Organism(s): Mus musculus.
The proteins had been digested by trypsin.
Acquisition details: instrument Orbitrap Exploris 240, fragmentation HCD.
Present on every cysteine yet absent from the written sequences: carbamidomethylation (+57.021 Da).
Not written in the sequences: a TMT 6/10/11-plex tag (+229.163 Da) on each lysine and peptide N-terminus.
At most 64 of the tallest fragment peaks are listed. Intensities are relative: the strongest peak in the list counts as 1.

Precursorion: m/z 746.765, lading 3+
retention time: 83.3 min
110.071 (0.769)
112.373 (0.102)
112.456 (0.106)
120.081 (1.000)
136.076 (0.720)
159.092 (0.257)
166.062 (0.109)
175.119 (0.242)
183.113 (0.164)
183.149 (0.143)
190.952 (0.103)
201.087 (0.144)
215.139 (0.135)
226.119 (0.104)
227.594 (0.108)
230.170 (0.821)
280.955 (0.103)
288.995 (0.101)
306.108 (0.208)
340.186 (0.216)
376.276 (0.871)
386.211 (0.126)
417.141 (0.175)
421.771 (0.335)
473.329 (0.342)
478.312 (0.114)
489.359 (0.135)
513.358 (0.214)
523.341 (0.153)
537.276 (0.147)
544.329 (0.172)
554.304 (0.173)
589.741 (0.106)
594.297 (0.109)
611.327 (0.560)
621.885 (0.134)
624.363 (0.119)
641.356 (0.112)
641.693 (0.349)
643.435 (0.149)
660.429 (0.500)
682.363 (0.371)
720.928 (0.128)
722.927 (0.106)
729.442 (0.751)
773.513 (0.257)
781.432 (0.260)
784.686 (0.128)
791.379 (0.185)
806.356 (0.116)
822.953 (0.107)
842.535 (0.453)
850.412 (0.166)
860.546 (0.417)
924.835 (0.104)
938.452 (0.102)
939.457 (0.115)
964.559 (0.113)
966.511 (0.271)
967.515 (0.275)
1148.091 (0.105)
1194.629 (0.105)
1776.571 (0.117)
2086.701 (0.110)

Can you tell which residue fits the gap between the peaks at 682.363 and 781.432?
Gap: 99.069 | Match: valine (V) | Residue mass: 99.068

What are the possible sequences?
VLAFLSLAEVGQVAGPGPQR
Confidence in the match: 0.99

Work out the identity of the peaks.
ion	m/z
y1	175.12
y5	554.30
y6	611.33
y7	682.36
y8	781.43
y10	966.51
y12	1194.63
b3	513.36
b4	660.43
b5	773.51
b6	860.55
y5-NH3	537.28
y6-NH3	594.30
b6-H2O	842.54
internal AGP	226.12
F immonium	120.08
cleaved tag	230.17
y10 iso1	967.52